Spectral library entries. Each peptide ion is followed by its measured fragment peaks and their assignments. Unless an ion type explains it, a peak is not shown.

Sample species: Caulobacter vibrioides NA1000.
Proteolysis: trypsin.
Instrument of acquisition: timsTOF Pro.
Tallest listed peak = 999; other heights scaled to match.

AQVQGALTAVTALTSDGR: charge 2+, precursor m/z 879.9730
1332.722, 236 <y14>;
1204.661, 388 <y12>;
1091.571, 624 <y11>;
990.522, 812 <y10>;
919.488, 436 <y9>;
822.456, 267 <b9-H2O>;
820.415, 999 <y8>;
780.422, 155 <y16 2+>;
722.383, 170 <y15-NH3 2+>;
719.367, 422 <y7>;
668.375, 129 <b7>;
648.334, 172 <y6>;
555.281, 141 <b6>;
538.262, 151 <b6-NH3>;
535.250, 293 <y5>;
527.295, 182 <a6>;
518.227, 103 <y5-NH3>;
517.240, 128 <y5-H2O>;
356.193, 115 <QVQ internal>;
299.170, 210 <b3>;
282.143, 126 <b3-NH3>
Reliability: 99%

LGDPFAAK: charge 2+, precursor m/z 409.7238
705.355, 463 <y7>;
648.339, 96 <y6>;
533.307, 999 <y5>;
417.177, 21 <GDPF internal>;
360.156, 47 <DPF internal>;
316.164, 329 <PFA internal>;
289.186, 201 <y3>;
286.138, 47 <b3>;
271.175, 21 <y3-H2O>;
245.128, 127 <PF internal>;
218.149, 36 <y2>;
217.133, 39 <PF-CO internal>
Reliability: 99%